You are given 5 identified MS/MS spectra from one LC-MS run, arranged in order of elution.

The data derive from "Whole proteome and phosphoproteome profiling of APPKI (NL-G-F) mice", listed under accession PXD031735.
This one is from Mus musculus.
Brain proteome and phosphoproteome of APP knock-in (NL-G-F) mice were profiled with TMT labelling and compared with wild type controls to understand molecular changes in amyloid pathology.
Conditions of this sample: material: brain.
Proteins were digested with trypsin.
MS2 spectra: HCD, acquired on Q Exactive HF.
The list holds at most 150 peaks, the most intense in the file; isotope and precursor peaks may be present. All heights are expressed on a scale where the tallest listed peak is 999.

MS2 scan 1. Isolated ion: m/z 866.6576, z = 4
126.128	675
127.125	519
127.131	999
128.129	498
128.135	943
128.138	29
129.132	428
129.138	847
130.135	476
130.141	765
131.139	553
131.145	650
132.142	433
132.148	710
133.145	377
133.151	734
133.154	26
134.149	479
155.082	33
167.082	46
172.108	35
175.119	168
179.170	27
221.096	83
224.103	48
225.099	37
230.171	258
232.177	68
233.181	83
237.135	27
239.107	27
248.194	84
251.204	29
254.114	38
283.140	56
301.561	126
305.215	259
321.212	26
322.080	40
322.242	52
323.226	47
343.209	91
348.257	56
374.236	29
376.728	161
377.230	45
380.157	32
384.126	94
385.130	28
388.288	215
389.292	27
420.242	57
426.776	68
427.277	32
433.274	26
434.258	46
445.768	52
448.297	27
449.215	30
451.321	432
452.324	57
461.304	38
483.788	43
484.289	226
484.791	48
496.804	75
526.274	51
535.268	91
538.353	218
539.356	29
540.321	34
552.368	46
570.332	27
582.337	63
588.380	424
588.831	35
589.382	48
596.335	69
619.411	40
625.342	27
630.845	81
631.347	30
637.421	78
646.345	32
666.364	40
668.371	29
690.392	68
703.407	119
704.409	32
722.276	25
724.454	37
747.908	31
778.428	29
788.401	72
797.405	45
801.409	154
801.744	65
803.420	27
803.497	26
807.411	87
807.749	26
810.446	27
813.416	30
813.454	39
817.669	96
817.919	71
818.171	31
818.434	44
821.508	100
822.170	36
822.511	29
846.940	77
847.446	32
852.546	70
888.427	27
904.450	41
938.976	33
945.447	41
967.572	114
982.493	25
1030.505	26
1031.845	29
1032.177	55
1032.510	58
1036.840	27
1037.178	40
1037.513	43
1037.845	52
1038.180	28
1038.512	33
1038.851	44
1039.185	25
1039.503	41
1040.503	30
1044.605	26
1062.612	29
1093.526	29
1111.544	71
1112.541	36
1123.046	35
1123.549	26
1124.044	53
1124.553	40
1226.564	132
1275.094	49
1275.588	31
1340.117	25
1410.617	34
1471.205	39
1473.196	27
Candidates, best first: {"(tmtpro)-K(tmtpro)DDSHS(ph)AEDS(ph)EDEK(tmtpro)DDHK(tmtpro)": "strong"}
Precursor mass error: +1.2 ppm
Peak identities: 451.321 y1, 588.380 y2, 703.407 y3, 818.434 y4, 690.392 y6^2, 747.908 y7^2, 852.546 b2, 426.776 b2^2, 967.572 b3, 484.289 b3^2, 596.335 b5^2, 801.409 y4-NH3, 803.420 y8-H2O^2, 846.940 y9-H3PO4^2, 904.450 y10-H3PO4^2, 630.845 b6-H3PO4^2, 666.364 b7-H3PO4^2, 788.401 b9-H3PO4^2, 305.215 whole tag, 126.128 tag reporter, 127.125 tag reporter, 127.131 tag reporter, 128.129 tag reporter, 128.135 tag reporter, 128.138 tag reporter, 129.132 tag reporter, 129.138 tag reporter, 130.135 tag reporter, 130.141 tag reporter, 131.139 tag reporter, 131.145 tag reporter, 132.142 tag reporter, 132.148 tag reporter, 133.145 tag reporter, 133.151 tag reporter, 133.154 tag reporter, 134.149 tag reporter, 427.277 b2^2 isotope, 452.324 y1 isotope, 484.791 b3^2 isotope, 589.382 y2 isotope, 631.347 b6-H3PO4^2 isotope, 704.409 y3 isotope, 847.446 y9-H3PO4^2 isotope

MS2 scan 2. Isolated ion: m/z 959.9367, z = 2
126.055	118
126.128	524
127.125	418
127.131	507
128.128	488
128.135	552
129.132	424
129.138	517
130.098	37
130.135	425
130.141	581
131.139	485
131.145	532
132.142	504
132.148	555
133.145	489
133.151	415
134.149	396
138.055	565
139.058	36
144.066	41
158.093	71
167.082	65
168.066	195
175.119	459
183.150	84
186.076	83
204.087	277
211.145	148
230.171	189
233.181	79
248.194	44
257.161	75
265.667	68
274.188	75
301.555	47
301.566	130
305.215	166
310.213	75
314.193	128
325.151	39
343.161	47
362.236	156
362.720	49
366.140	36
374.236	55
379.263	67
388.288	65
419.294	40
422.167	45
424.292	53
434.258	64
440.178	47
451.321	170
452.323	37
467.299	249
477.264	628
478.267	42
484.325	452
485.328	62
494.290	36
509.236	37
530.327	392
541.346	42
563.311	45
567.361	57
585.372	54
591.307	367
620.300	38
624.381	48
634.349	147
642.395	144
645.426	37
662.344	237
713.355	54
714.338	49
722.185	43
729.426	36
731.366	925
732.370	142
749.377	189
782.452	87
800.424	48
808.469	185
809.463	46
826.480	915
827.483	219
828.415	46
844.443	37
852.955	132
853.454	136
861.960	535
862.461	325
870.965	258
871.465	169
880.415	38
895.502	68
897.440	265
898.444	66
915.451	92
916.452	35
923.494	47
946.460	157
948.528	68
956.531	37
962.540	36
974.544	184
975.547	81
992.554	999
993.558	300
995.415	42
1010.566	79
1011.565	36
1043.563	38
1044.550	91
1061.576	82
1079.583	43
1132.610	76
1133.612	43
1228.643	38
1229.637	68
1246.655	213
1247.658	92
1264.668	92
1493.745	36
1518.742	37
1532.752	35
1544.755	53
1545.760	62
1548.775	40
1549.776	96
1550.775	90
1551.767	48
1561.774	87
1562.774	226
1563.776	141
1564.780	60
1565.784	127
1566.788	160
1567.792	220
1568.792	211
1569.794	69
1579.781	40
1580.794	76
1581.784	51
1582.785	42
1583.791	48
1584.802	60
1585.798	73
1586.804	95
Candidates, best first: {"(tmtpro)-GDNAS(ph)PS(ph)PSGTPLVR": "strong"}
Precursor mass error: +1.5 ppm
Peak identities: 175.119 y1, 274.188 y2, 484.325 y4, 585.372 y5, 642.395 y6, 729.426 y7, 826.480 y8, 362.236 b1, 477.264 b2, 591.307 b3, 662.344 b4, 158.093 y1-NH3, 257.161 y2-NH3, 467.299 y4-NH3, 567.361 y5-H2O, 624.381 y6-H2O, 808.469 y8-H2O, 895.502 y9-H3PO4, 992.554 y10-H3PO4, 731.366 b5-H3PO4, 828.415 b6-H3PO4, 995.415 b7-H3PO4, 563.311 a3, 634.349 a4, 183.150 int(PL-CO), 211.145 int(PL), 310.213 int(PLV), 343.161 int(PSGT), 305.215 whole tag, 126.128 tag reporter, 127.125 tag reporter, 127.131 tag reporter, 128.128 tag reporter, 128.135 tag reporter, 129.132 tag reporter, 129.138 tag reporter, 130.135 tag reporter, 130.141 tag reporter, 131.139 tag reporter, 131.145 tag reporter, 132.142 tag reporter, 132.148 tag reporter, 133.145 tag reporter, 133.151 tag reporter, 134.149 tag reporter, 478.267 b2 isotope, 485.328 y4 isotope, 732.370 b5-H3PO4 isotope, 827.483 y8 isotope, 993.558 y10-H3PO4 isotope

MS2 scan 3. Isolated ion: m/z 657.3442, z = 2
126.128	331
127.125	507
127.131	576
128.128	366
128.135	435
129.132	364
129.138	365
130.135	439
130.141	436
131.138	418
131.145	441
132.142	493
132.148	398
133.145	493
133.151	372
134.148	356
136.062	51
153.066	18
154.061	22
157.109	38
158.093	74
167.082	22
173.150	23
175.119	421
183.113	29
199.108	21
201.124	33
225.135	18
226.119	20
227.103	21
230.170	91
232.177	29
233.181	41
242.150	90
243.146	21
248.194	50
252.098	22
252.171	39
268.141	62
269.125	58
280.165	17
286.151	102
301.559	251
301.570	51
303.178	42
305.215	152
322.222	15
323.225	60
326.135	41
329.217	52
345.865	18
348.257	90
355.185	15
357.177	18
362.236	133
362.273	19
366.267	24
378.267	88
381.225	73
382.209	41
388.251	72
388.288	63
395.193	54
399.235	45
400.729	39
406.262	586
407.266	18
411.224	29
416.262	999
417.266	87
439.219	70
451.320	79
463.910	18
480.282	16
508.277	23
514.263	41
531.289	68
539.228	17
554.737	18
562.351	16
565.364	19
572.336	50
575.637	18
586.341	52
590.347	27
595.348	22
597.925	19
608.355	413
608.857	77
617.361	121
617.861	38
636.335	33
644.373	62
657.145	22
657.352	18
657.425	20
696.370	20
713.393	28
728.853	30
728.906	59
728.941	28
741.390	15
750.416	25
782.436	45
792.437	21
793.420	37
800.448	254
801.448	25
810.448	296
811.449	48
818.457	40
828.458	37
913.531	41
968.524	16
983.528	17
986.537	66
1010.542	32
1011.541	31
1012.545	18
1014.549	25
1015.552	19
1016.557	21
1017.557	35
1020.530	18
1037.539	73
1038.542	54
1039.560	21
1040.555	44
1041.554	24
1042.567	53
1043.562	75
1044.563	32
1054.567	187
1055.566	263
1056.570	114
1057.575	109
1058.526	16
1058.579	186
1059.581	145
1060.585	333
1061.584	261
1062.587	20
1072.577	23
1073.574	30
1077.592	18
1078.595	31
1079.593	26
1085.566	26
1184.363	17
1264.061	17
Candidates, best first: {"(tmtpro)-TPS(ph)IDLQR": "very strong"}
Precursor mass error: +2.0 ppm
Peak identities: 175.119 y1, 303.178 y2, 416.262 y3, 531.289 y4, 644.373 y5, 406.262 b1, 157.109 y1-H2O, 158.093 y1-NH3, 286.151 y2-NH3, 399.235 y3-NH3, 514.263 y4-NH3, 713.393 y6-H3PO4, 810.448 y7-H3PO4, 572.336 b3-H3PO4, 800.448 b5-H3PO4, 913.531 b6-H3PO4, 378.267 a1, 608.355 p-H3PO4^2, 242.150 int(LQ), 357.177 int(DLQ), 305.215 whole tag, 126.128 tag reporter, 127.125 tag reporter, 127.131 tag reporter, 128.128 tag reporter, 128.135 tag reporter, 129.132 tag reporter, 129.138 tag reporter, 130.135 tag reporter, 130.141 tag reporter, 131.138 tag reporter, 131.145 tag reporter, 132.142 tag reporter, 132.148 tag reporter, 133.145 tag reporter, 133.151 tag reporter, 134.148 tag reporter, 407.266 b1 isotope, 417.266 y3 isotope, 608.857 p-H3PO4^2 isotope, 801.448 b5-H3PO4 isotope, 811.449 y7-H3PO4 isotope

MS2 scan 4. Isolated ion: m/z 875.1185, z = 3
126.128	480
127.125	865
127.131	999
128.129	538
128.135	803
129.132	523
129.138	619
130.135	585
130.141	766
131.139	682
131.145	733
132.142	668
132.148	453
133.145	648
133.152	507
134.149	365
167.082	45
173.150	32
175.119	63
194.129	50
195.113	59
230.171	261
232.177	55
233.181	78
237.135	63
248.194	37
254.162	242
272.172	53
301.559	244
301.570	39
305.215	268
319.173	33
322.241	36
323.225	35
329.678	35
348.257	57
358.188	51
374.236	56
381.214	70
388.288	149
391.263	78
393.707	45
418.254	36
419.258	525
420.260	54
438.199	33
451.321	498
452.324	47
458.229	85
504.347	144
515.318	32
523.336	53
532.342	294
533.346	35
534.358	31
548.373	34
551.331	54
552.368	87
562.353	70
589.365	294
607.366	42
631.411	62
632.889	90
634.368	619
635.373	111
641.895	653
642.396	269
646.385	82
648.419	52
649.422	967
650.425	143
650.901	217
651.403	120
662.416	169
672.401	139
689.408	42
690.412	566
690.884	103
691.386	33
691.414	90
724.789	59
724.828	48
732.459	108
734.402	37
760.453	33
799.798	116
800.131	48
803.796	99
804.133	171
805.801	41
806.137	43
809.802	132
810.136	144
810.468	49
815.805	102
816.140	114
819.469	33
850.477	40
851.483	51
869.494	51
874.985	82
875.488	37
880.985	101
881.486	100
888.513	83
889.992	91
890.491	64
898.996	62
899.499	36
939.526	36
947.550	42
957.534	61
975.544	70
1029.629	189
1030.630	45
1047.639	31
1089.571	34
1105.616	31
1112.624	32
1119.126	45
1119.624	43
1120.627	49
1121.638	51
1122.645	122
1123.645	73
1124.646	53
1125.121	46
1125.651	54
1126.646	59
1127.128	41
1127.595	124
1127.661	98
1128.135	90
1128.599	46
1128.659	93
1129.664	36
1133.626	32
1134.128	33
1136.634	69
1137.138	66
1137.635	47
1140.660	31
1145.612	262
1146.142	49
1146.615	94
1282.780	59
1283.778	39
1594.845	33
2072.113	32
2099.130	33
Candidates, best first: {"(tmtpro)-NLGTPTSST(ph)PRPSIT(ph)PTK(tmtpro)": "strong"}
Precursor mass error: +0.8 ppm
Peak identities: 451.321 y1, 552.368 y2, 649.422 y3, 1127.595 y7, 690.884 y9^2, 419.258 b1, 532.342 b2, 589.365 b3, 690.412 b4, 888.513 b6, 975.544 b7, 534.358 y2-H2O, 631.411 y3-H2O, 732.459 y4-H3PO4, 1029.629 y7-H3PO4, 1282.780 y9-H3PO4, 641.895 y9-H3PO4^2, 515.318 b2-NH3, 672.401 b4-H2O, 957.534 b7-H2O, 1145.612 b9-H3PO4, 391.263 a1, 504.347 a2, 662.416 a4, 947.550 a7, 254.162 int(PR), 551.331 int(PRPSI), 305.215 whole tag, 126.128 tag reporter, 127.125 tag reporter, 127.131 tag reporter, 128.129 tag reporter, 128.135 tag reporter, 129.132 tag reporter, 129.138 tag reporter, 130.135 tag reporter, 130.141 tag reporter, 131.139 tag reporter, 131.145 tag reporter, 132.142 tag reporter, 132.148 tag reporter, 133.145 tag reporter, 133.152 tag reporter, 134.149 tag reporter, 420.260 b1 isotope, 452.324 y1 isotope, 533.346 b2 isotope, 642.396 y9-H3PO4^2 isotope, 650.425 y3 isotope, 691.386 y9^2 isotope, 691.414 b4 isotope, 1030.630 y7-H3PO4 isotope, 1128.599 y7 isotope, 1146.615 b9-H3PO4 isotope, 1283.778 y9-H3PO4 isotope

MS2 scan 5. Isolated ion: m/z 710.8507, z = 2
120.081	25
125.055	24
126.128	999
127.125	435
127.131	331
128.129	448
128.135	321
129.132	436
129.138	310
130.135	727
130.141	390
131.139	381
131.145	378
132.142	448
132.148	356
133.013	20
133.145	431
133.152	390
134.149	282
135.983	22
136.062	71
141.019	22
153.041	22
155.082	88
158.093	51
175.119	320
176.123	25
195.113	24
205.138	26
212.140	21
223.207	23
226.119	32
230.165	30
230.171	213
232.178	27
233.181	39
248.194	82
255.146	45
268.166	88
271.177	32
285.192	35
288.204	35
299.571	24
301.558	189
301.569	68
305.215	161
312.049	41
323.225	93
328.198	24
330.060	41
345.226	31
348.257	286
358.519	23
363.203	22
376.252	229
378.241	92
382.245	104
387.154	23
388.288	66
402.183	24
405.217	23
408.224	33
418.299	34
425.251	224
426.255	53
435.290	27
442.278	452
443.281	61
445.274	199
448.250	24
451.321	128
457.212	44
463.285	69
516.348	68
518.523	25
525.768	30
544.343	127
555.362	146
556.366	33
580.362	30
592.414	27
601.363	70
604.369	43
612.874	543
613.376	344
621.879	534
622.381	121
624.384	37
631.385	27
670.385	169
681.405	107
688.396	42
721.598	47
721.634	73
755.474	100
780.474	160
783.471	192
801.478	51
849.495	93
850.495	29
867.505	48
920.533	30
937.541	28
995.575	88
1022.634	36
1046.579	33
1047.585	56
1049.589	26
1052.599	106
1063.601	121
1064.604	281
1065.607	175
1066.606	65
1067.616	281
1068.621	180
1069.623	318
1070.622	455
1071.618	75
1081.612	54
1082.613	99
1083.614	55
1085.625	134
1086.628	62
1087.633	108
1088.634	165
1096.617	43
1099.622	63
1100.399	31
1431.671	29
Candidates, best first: {"(tmtpro)-AS(ph)VGS(ph)LPGLR": "very strong"}
Precursor mass error: +1.4 ppm
Peak identities: 175.119 y1, 288.204 y2, 345.226 y3, 442.278 y4, 555.362 y5, 376.252 b1, 158.093 y1-NH3, 271.177 y2-NH3, 328.198 y3-NH3, 425.251 y4-NH3, 624.384 y6-H3PO4, 681.405 y7-H3PO4, 780.474 y8-H3PO4, 445.274 b2-H3PO4, 544.343 b3-H3PO4, 601.363 b4-H3PO4, 348.257 a1, 268.166 int(LPG), 305.215 whole tag, 126.128 tag reporter, 127.125 tag reporter, 127.131 tag reporter, 128.129 tag reporter, 128.135 tag reporter, 129.132 tag reporter, 129.138 tag reporter, 130.135 tag reporter, 130.141 tag reporter, 131.139 tag reporter, 131.145 tag reporter, 132.142 tag reporter, 132.148 tag reporter, 133.145 tag reporter, 133.152 tag reporter, 134.149 tag reporter, 176.123 y1 isotope, 426.255 y4-NH3 isotope, 443.281 y4 isotope, 556.366 y5 isotope